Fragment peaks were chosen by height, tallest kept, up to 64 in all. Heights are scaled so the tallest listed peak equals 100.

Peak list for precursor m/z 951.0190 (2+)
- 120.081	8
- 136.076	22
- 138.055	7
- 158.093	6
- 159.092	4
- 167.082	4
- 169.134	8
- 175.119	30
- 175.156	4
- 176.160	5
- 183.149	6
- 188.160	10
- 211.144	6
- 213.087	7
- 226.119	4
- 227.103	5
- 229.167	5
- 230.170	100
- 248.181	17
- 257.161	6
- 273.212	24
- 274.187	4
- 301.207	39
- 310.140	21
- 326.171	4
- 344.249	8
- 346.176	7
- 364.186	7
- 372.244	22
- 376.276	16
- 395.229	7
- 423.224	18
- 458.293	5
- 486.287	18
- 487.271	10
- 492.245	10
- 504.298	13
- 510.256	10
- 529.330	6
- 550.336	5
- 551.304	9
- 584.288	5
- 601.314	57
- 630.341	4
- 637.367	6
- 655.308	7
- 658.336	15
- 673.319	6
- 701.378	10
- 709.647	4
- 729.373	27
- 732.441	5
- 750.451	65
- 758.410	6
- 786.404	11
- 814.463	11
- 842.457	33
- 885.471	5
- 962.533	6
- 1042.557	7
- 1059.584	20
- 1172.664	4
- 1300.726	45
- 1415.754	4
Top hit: (+229.16)-AANN(+0.98)GALPPDLSYIVR
Probability correct: 0.99
Modified residues: a TMT 6/10/11-plex tag on the N-terminus and deamidation on N4
Molecular formula: C82[13C]4H138N21[15N]O26
Calculated monoisotopic mass: 1900.0257 Da
Precursor error: -1.2 ppm
Intensity explained: 79%
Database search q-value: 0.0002
Organism: Mus musculus
Precursor neutral mass: 1900.023 Da
Matched peaks:
- 120.081	8 = unknown
- 136.076	22 = immonium Y
- 138.055	7 = unknown
- 158.093	6 = y1-NH3
- 159.092	4 = unknown
- 167.082	4 = unknown
- 169.134	8 = unknown
- 175.119	30 = y1
- 175.156	4 = unknown
- 176.160	5 = unknown
- 183.149	6 = internal LP-CO
- 188.160	10 = unknown
- 211.144	6 = internal LP
- 213.087	7 = internal PD
- 226.119	4 = unknown
- 227.103	5 = unknown
- 229.167	5 = unknown
- 230.170	100 = whole tag
- 248.181	17 = unknown
- 257.161	6 = y2-NH3
- 273.212	24 = a1
- 274.187	4 = y2
- 301.207	39 = b1
- 310.140	21 = internal PPD
- 326.171	4 = internal PDL
- 344.249	8 = a2
- 346.176	7 = internal LSY-H2O
- 364.186	7 = internal LSY
- 372.244	22 = b2
- 376.276	16 = unknown
- 395.229	7 = unknown
- 423.224	18 = internal LPPD
- 458.293	5 = a3
- 486.287	18 = b3
- 487.271	10 = unknown
- 492.245	10 = unknown
- 504.298	13 = unknown
- 510.256	10 = internal PPDLS
- 529.330	6 = unknown
- 550.336	5 = y4
- 551.304	9 = unknown
- 584.288	5 = b4-NH3
- 601.314	57 = b4
- 630.341	4 = a5
- 637.367	6 = y5
- 655.308	7 = unknown
- 658.336	15 = b5
- 673.319	6 = internal PPDLSY
- 701.378	10 = a6
- 709.647	4 = unknown
- 729.373	27 = b6
- 732.441	5 = y6-H2O
- 750.451	65 = y6
- 758.410	6 = unknown
- 786.404	11 = unknown
- 814.463	11 = a7
- 842.457	33 = b7
- 885.471	5 = unknown
- 962.533	6 = y8
- 1042.557	7 = y9-NH3
- 1059.584	20 = y9
- 1172.664	4 = y10
- 1300.726	45 = y12
- 1415.754	4 = y13

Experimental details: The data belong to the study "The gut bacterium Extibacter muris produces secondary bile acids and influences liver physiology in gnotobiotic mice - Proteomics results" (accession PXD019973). The sample was obtained from Mus musculus. Experimental condition: material: liver. Enzyme: trypsin. Spectrometer: Q Exactive HF.